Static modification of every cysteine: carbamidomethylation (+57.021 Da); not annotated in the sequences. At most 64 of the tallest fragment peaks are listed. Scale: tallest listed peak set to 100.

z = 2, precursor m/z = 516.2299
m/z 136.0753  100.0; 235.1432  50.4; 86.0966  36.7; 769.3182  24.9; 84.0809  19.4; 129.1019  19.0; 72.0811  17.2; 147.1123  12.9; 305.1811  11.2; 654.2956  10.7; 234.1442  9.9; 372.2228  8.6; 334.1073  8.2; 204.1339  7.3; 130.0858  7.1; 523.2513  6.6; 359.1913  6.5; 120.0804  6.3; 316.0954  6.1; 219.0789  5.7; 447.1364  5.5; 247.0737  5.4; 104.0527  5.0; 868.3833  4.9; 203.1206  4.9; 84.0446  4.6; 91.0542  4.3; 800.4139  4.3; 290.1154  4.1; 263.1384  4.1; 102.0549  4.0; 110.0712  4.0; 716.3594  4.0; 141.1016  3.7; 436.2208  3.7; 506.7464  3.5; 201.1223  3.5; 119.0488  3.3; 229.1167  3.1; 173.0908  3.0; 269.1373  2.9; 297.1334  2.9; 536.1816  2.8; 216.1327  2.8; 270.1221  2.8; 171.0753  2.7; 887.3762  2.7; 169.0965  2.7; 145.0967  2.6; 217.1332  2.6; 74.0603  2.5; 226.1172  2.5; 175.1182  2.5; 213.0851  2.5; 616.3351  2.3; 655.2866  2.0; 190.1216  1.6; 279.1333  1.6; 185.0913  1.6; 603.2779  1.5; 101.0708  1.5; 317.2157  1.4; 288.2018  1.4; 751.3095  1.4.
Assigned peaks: y1 +K 147.1123, y2 +S 234.1442, y3 +A 305.1811, y4 +M 436.2208, y5 +S 523.2513, y6 +M 654.2956, y7 +D 769.3182, y8 +V 868.3833, b2 +YV 263.1384, y1-H2O 129.1019, y1-NH3 130.0858, y2-H2O 216.1327, y7-H2O 751.3095, a2 235.1432, internal MS 219.0789, internal DM 247.0737, internal SMA 290.1154, internal DMS-H2O 316.0954, internal DMS 334.1073, immonium V 72.0811, immonium K-NH3 84.0809, immonium M 104.0527, immonium Y 136.0753
Candidate sequences: {"YVDMSMASK": "99%"}
Mods: none; Share of listed intensity explained: 67%; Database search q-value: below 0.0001; From protein: Oligomycin sensitivity conferral protein (MEDL_12134, A0A8S3QNZ0); Measured neutral mass: 1030.445 Da; Order not fixed by the main ion series: none

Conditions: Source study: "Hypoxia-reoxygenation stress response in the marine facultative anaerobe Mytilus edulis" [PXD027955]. The material is from Mytilus edulis. Sample details: material: digestive gland mitochondria; extract: phosphoprotein enrichment; treatment: normoxic control. Protein cleavage by trypsin. The measurements were made on Q Exactive.